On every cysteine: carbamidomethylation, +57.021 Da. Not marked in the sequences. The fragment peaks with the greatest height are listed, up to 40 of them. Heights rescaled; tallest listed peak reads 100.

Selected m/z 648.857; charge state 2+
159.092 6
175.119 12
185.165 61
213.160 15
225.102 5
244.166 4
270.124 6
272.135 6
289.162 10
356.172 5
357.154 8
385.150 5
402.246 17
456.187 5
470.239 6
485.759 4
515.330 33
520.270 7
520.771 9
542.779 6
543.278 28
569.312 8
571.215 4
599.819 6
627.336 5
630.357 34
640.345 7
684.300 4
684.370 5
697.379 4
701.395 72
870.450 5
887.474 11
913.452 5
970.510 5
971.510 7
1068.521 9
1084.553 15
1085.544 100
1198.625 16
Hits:
#1 VLNT(-h2o)WADIINR (90%)
PTMs: dehydration on T4
Elemental formula: C59H93N17O16
Intensity explained: 58%
Backbone bonds with an ion: 9 of 10
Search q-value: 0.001
From protein: Photosystem II protein D1 (psbA, P07753)
Order not shown by the fragments: V1-L2
Matched peaks:
159.092 6 immonium W
175.119 12 y1
185.165 61 a2
213.160 15 b2
225.102 5 ?
244.166 4 ?
270.124 6 internal T(-h2o)W
272.135 6 y2-NH3
289.162 10 y2
356.172 5 ?
357.154 8 ?
385.150 5 ?
402.246 17 y3
456.187 5 internal T(-h2o)WAD
470.239 6 ?
485.759 4 y8^2
515.330 33 y4
520.270 7 ?
520.771 9 ?
542.779 6 y9^2
543.278 28 ?
569.312 8 ?
571.215 4 ?
599.819 6 ?
627.336 5 ?
630.357 34 y5
640.345 7 precursor-NH3^2
684.300 4 ?
684.370 5 y6-NH3
697.379 4 ?
701.395 72 y6
870.450 5 y7-NH3
887.474 11 y7
913.452 5 ?
970.510 5 y8
971.510 7 ?
1068.521 9 ?
1084.553 15 y9
1085.544 100 ?
1198.625 16 ?

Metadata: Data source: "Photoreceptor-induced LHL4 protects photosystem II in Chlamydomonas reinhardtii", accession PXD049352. The sample comes from Chlamydomonas reinhardtii. Proteolytic enzyme: trypsin. Analysis was carried out on Orbitrap Exploris 480.